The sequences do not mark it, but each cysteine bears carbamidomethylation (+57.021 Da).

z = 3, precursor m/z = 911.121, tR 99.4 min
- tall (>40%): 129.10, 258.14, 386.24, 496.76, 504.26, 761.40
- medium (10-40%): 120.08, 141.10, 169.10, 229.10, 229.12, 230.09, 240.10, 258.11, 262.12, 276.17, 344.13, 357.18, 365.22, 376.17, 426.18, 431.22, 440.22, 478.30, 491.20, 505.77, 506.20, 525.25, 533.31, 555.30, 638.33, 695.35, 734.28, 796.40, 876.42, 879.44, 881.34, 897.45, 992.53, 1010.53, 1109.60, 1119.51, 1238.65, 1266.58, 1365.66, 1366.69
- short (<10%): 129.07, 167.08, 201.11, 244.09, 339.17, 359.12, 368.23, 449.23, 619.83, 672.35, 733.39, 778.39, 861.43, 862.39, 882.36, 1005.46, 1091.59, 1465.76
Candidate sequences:
1. CPPAVIGTTLVEQVFNEDPMFKPAA | 98%
Modifications: only the fixed ones
Chemical formula: C123H191N29O37S2
Intensity explained: 76%
Bonds covered: 18 of 24
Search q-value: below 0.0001
Annotation: 120.08: immonium F; 141.10: PA-CO internal; 169.10: PA internal; 201.11: PM-CO internal; 229.10: PM internal; 230.09: a2; 240.10: EQ-H2O internal; 244.09: NE internal; 258.11: EQ internal; 258.14: y3; 262.12: FN internal; 276.17: FK internal; 339.17: VEQ-H2O internal; 344.13: DPM internal; 357.18: VEQ internal; 359.12: NED internal; 365.22: PPAV internal; 368.23: y4-H2O; 376.17: PMF internal; 386.24: y4; 426.18: b4; 478.30: PPAVI internal; 491.20: DPMF internal; 504.26: PMFK internal; 525.25: b5; 533.31: y5; 638.33: b6; 672.35: PMFKPA internal; 695.35: b7; 761.40: y7; 778.39: b8-H2O; 796.40: b8; 861.43: y15++; 876.42: y8; 879.44: b9-H2O; 897.45: b9; 992.53: b10-H2O; 1005.46: y9; 1010.53: b10; 1091.59: b11-H2O; 1109.60: b11; 1119.51: y10; 1238.65: b12; 1266.58: y11; 1365.66: y12; 1366.69: b13; 1465.76: b14

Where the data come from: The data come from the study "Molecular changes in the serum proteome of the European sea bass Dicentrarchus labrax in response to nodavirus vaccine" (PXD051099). The sample under study is from Dicentrarchus labrax. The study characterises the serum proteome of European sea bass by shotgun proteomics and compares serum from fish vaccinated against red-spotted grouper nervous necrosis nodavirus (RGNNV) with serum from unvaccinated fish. The sample: material: blood serum. Protease: trypsin. Mass spectrometer: Orbitrap Exploris 480.